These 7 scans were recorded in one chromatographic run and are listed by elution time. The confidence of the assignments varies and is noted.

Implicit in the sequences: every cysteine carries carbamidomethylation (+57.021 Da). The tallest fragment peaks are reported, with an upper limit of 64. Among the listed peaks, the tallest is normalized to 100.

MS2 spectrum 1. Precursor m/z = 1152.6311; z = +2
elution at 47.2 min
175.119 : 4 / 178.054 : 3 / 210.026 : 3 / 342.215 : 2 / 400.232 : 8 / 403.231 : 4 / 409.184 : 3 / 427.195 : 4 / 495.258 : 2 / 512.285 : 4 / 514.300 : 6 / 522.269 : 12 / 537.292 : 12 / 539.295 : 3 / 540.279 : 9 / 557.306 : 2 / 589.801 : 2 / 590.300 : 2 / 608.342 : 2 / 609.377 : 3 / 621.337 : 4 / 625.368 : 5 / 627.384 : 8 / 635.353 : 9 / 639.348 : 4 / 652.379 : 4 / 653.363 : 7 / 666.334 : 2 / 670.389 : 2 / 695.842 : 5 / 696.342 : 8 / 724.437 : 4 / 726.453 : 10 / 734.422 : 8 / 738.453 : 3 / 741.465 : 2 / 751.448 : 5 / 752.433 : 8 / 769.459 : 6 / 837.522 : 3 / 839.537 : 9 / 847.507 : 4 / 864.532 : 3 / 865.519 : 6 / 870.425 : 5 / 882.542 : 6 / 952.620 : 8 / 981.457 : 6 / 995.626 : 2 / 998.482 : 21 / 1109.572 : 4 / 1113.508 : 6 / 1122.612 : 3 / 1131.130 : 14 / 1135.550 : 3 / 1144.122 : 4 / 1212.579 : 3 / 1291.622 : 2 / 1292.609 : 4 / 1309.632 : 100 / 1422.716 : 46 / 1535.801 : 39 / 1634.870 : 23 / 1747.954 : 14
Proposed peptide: LGGTGK[+43.0058]LVILPVDQGFEHGPAR (90%)
Modifications: carbamylation on K6; Elemental formula: C103H166N30O30; Share of listed intensity explained: 69%; Protein match: fructose-bisphosphate aldolase (fbaB, A0A0S4KUF4)
Fragment assignments:
| m/z | ion |
|---|---|
| 175.119 | y1 |
| 400.232 | y4 |
| 537.292 | y5 |
| 666.334 | y6 |
| 870.425 | y8 |
| 998.482 | y9 |
| 1113.508 | y10 |
| 1212.579 | y11 |
| 1309.632 | y12 |
| 1422.716 | y13 |
| 1535.801 | y14 |
| 1634.870 | y15 |
| 1747.954 | y16 |
| 557.306 | b6 |
| 670.389 | b7 |
| 769.459 | b8 |
| 882.542 | b9 |
| 995.626 | b10 |
| 981.457 | y9-NH3 |
| 1291.622 | y12-H2O |
| 1292.609 | y12-NH3 |
| 539.295 | b6-H2O |
| 540.279 | b6-NH3 |
| 652.379 | b7-H2O |
| 653.363 | b7-NH3 |
| 751.448 | b8-H2O |
| 752.433 | b8-NH3 |
| 864.532 | b9-H2O |
| 865.519 | b9-NH3 |
| 741.465 | a8 |
| 1144.122 | precursor-NH3^2 |
| 342.215 | int GK[+43.0058]L |

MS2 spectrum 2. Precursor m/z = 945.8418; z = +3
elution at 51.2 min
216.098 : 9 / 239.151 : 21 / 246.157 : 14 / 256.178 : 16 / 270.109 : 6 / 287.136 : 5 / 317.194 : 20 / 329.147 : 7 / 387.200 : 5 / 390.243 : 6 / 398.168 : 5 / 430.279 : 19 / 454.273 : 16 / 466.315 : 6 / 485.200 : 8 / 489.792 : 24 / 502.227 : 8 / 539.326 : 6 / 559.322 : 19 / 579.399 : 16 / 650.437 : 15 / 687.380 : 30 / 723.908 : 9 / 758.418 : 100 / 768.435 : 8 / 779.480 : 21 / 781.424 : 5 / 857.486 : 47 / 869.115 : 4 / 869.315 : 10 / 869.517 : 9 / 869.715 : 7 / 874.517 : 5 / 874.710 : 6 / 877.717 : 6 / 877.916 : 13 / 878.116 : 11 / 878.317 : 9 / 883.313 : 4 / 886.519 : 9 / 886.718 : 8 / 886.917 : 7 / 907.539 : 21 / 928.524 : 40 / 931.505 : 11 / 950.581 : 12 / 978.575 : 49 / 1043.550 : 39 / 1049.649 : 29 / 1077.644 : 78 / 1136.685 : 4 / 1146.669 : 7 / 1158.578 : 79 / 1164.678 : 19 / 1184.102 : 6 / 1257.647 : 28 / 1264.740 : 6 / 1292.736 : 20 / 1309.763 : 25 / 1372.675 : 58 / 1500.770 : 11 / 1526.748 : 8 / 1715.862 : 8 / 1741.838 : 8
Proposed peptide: VRPLLAEQAVSQK[+43.0058]DVDDAVAQELAAR (90%)
Modifications: carbamylation on K13; Elemental formula: C120H203N37O42; Share of listed intensity explained: 83%; Protein match: Toluene efflux pump periplasmic linker protein TtgA (ttgA, A0A0S4KRY5)
Fragment assignments:
| m/z | ion |
|---|---|
| 246.157 | y2 |
| 317.194 | y3 |
| 430.279 | y4 |
| 559.322 | y5 |
| 687.380 | y6 |
| 758.418 | y7 |
| 857.486 | y8 |
| 928.524 | y9 |
| 1043.550 | y10 |
| 1158.578 | y11 |
| 1257.647 | y12 |
| 1372.675 | y13 |
| 256.178 | b2 |
| 466.315 | b4 |
| 579.399 | b5 |
| 650.437 | b6 |
| 779.480 | b7 |
| 390.243 | b7^2 |
| 907.539 | b8 |
| 454.273 | b8^2 |
| 978.575 | b9 |
| 489.792 | b9^2 |
| 1077.644 | b10 |
| 539.326 | b10^2 |
| 1164.678 | b11 |
| 1292.736 | b12 |
| 1526.748 | y14-NH3 |
| 1741.838 | y16-NH3 |
| 239.151 | b2-NH3 |
| 1146.669 | b11-H2O |
| 723.908 | b13-NH3^2 |
| 781.424 | b14-NH3^2 |
| 950.581 | a9 |
| 1049.649 | a10 |
| 1136.685 | a11 |
| 1264.740 | a12 |
| 216.098 | int SQ |
| 287.136 | int K[+43.0058]D |
| 329.147 | int AEQ |
| 387.200 | int SQK[+43.0058] |
| 502.227 | int SQK[+43.0058]D |

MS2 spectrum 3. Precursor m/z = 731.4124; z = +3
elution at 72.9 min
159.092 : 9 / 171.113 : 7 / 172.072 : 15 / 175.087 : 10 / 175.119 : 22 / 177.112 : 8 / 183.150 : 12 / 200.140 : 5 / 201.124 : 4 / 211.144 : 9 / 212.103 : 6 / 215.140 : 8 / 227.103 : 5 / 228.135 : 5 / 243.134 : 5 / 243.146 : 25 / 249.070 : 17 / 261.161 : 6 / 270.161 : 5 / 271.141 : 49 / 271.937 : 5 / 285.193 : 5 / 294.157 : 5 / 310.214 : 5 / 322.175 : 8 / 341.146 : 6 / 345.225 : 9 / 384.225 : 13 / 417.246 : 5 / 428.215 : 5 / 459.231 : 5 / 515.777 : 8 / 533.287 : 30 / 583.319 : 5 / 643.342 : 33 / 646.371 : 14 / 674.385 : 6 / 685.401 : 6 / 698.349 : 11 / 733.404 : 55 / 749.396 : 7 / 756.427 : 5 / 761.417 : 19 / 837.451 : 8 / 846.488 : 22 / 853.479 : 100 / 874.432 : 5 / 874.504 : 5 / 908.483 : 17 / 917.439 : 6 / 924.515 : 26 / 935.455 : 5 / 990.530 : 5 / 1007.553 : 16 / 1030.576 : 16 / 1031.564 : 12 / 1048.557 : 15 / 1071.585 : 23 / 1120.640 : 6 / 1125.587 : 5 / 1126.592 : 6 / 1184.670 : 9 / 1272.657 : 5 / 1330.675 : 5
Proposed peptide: AVQGNLDPLVLFAPLPEIER at M+1 (99%)
Modifications: none; Elemental formula: C101H163N25O29; Share of listed intensity explained: 37%; Protein match: Uroporphyrinogen decarboxylase (hemE, A0A0S4KT23)
Fragment assignments:
| m/z | ion |
|---|---|
| 175.119 | y1 |
| 417.246 | y3 |
| 643.342 | y5 |
| 322.175 | y5^2 |
| 756.427 | y6 |
| 853.479 | y7 |
| 924.515 | y8 |
| 1071.585 | y9 |
| 1184.670 | y10 |
| 171.113 | b2 |
| 583.319 | b6 |
| 698.349 | b7 |
| 908.483 | b9 |
| 1007.553 | b10 |
| 1120.640 | b11 |
| 990.530 | b10-NH3 |
| 310.214 | int PLV |

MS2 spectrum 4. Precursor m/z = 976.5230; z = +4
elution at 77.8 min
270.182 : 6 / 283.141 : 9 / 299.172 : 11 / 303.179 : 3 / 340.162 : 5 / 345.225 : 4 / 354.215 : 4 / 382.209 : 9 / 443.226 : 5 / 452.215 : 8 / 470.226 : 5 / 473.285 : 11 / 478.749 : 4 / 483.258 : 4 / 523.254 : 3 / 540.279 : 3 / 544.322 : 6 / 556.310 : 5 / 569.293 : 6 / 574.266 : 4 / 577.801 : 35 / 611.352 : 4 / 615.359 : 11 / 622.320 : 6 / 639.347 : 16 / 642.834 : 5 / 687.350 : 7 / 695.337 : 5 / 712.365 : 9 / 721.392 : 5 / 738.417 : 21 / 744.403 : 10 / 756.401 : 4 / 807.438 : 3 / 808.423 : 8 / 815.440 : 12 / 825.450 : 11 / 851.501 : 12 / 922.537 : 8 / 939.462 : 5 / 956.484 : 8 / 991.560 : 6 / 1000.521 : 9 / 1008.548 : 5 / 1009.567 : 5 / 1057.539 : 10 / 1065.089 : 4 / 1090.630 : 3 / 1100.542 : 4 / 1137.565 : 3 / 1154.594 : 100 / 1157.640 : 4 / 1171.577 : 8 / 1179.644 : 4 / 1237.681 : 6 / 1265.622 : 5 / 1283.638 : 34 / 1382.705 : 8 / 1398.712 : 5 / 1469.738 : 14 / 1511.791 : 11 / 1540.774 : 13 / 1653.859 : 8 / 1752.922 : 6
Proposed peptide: VQALDNALMSQLNIPANVTGVVIASVEPGGQAEAAGLQR at M+1 (98%)
Modifications: none; Elemental formula: C167H281N49O56S; Share of listed intensity explained: 71%; Protein match: Protease Do (degP, A0A0S4KWP4)
Fragment assignments:
| m/z | ion |
|---|---|
| 303.179 | y2 |
| 473.285 | y4 |
| 544.322 | y5 |
| 615.359 | y6 |
| 744.403 | y7 |
| 815.440 | y8 |
| 1000.521 | y10 |
| 1057.539 | y11 |
| 1154.594 | y12 |
| 577.801 | y12^2 |
| 1283.638 | y13 |
| 1382.705 | y14 |
| 1469.738 | y15 |
| 1540.774 | y16 |
| 1653.859 | y17 |
| 1752.922 | y18 |
| 299.172 | b3 |
| 712.365 | b7 |
| 825.450 | b8 |
| 956.484 | b9 |
| 1171.577 | b11 |
| 1398.712 | b13 |
| 1511.791 | b14 |
| 1137.565 | y12-NH3 |
| 569.293 | y12-NH3^2 |
| 1265.622 | y13-H2O |
| 695.337 | b7-NH3 |
| 807.438 | b8-H2O |
| 808.423 | b8-NH3 |
| 939.462 | b9-NH3 |
| 283.141 | int PAN |
| 340.162 | int PGGQ |
| 382.209 | int PANV |
| 443.226 | int SQLN |
| 483.258 | int PANVT |
| 540.279 | int PANVTG |

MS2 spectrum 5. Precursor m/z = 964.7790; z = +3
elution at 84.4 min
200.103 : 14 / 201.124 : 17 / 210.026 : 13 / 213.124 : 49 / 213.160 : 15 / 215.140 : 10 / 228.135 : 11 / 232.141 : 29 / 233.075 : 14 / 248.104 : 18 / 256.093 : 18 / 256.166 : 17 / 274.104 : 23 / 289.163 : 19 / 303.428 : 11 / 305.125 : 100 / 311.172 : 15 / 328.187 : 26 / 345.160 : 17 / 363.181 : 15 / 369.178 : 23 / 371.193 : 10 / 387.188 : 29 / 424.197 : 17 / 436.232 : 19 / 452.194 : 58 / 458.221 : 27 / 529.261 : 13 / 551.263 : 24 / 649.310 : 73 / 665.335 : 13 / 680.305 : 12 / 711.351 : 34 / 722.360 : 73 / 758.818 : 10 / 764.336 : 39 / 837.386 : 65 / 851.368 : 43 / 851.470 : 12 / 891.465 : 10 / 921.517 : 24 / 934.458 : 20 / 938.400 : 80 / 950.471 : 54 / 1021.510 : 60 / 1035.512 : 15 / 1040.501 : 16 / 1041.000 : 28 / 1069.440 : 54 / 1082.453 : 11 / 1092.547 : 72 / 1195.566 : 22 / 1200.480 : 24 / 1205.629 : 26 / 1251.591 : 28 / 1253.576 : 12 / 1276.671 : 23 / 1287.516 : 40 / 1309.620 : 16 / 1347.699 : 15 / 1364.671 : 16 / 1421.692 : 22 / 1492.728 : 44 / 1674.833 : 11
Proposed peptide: [+43.0058]-ETIAAEDILHDLGAISMMSSDSQAMGR (65%)
Fragment assignments:
| m/z | ion |
|---|---|
| 232.141 | y2 |
| 363.181 | y3 |
| 649.310 | y6 |
| 764.336 | y7 |
| 851.368 | y8 |
| 938.400 | y9 |
| 1069.440 | y10 |
| 1200.480 | y11 |
| 1287.516 | y12 |
| 1253.576 | y24^2 |
| 274.104 | b2 |
| 387.188 | b3 |
| 458.221 | b4 |
| 529.261 | b5 |
| 1251.591 | b11 |
| 1364.671 | b12 |
| 1421.692 | b13 |
| 711.351 | b13^2 |
| 1492.728 | b14 |
| 256.093 | b2-H2O |
| 369.178 | b3-H2O |
| 1674.833 | b16-H2O |
| 256.166 | int IAA |

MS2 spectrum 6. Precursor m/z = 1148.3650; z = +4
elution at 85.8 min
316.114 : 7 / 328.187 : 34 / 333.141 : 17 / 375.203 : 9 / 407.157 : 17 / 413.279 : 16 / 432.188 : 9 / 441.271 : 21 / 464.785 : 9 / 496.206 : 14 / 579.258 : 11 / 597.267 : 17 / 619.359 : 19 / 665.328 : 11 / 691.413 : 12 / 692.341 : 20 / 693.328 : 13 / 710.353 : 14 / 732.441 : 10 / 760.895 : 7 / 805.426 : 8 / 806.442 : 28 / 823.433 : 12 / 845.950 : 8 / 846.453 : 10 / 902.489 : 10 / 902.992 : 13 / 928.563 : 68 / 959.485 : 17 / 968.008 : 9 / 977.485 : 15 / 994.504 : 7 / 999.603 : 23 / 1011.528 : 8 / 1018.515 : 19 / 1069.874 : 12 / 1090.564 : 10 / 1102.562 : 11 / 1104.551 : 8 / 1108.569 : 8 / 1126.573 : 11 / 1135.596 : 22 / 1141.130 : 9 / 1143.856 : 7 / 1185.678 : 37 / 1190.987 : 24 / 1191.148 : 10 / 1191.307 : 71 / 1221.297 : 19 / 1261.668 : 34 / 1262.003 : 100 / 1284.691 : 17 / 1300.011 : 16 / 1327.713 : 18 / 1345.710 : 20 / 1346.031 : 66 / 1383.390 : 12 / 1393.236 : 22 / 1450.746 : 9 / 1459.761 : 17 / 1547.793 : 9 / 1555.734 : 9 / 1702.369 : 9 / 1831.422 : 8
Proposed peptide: LVDILHDPDQRFAGLLMSWTESGERLINPVWAPVLPVFTR at M+2 (90%)
Modifications: none; Elemental formula: C212H327N55O57S; Share of listed intensity explained: 57%; Protein match: Ammonia monooxygenase, subunit B (amoB, A0A0S4KWM9)
Fragment assignments:
| m/z | ion |
|---|---|
| 619.359 | y5 |
| 732.441 | y6 |
| 928.563 | y8 |
| 464.785 | y8^2 |
| 999.603 | y9 |
| 1185.678 | y10 |
| 1191.148 | y21^2 |
| 1327.713 | y23^2 |
| 1393.236 | y24^2 |
| 1190.987 | y31^3 |
| 1261.668 | y33^3 |
| 1300.011 | y34^3 |
| 1345.710 | y35^3 |
| 1383.390 | y36^3 |
| 328.187 | b3 |
| 441.271 | b4 |
| 691.413 | b6 |
| 806.442 | b7 |
| 1018.515 | b9 |
| 760.895 | b13^2 |
| 845.950 | b15^2 |
| 902.489 | b16^2 |
| 968.008 | b17^2 |
| 1011.528 | b18^2 |
| 1104.551 | b19^2 |
| 1069.874 | b28^3 |
| 1702.369 | b30^2 |
| 959.485 | b17-NH3^2 |
| 413.279 | a4 |
| 846.453 | b15^2 iso1 |
| 902.992 | b16^2 iso1 |
| 1262.003 | y33^3 iso1 |

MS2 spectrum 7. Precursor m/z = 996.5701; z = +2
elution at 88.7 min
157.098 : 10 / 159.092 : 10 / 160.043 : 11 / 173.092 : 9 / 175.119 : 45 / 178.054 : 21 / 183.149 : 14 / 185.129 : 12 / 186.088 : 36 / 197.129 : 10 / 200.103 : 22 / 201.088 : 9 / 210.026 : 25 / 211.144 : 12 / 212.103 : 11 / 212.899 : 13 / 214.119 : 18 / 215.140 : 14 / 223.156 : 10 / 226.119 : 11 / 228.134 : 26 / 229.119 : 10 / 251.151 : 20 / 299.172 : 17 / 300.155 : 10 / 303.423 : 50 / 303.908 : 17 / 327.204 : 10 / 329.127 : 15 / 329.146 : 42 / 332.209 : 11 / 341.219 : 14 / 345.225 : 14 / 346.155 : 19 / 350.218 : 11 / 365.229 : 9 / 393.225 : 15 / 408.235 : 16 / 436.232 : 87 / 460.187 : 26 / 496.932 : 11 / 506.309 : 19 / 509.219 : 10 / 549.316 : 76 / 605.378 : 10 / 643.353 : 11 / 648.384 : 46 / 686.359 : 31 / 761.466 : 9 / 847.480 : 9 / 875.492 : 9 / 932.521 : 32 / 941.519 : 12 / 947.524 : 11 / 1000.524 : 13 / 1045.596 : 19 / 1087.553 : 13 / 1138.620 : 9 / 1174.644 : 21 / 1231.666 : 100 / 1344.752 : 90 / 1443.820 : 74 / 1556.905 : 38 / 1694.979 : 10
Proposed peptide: [+43.0058]-AALHLVLGELGSLLTTGQR (90%)
Modifications: carbamylation on the N-terminus; Elemental formula: C87H150N26O27; Share of listed intensity explained: 57%; Protein match: Epimerase family protein YfcH (NITINOP_1129, A0A0S4KSC4)
Fragment assignments:
| m/z | ion |
|---|---|
| 175.119 | y1 |
| 875.492 | y8 |
| 932.521 | y9 |
| 1045.596 | y10 |
| 1174.644 | y11 |
| 1231.666 | y12 |
| 1344.752 | y13 |
| 1443.820 | y14 |
| 1556.905 | y15 |
| 847.480 | y16^2 |
| 186.088 | b2 |
| 299.172 | b3 |
| 436.232 | b4 |
| 549.316 | b5 |
| 648.384 | b6 |
| 761.466 | b7 |
| 947.524 | b9 |
| 408.235 | a4 |
| 185.129 | int AL |
| 197.129 | int LT-H2O |
| 215.140 | int LT |
| 223.156 | int LH-CO |
| 251.151 | int LH |
| 300.155 | int LGE |
| 350.218 | int HLV |

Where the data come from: Sample: Candidatus Nitrospira inopinata. Cells lysed in urea/thiourea, reduced with DTT, alkylated with iodoacetamide, trypsin digested, desalted on C18 ZipTips; nanoLC-MS on Q Exactive HF, Orbitrap MS 350-1550 m/z at 120,000 resolution. Enzyme used for proteolysis: trypsin. Data were collected with HCD fragmentation on Q Exactive HF.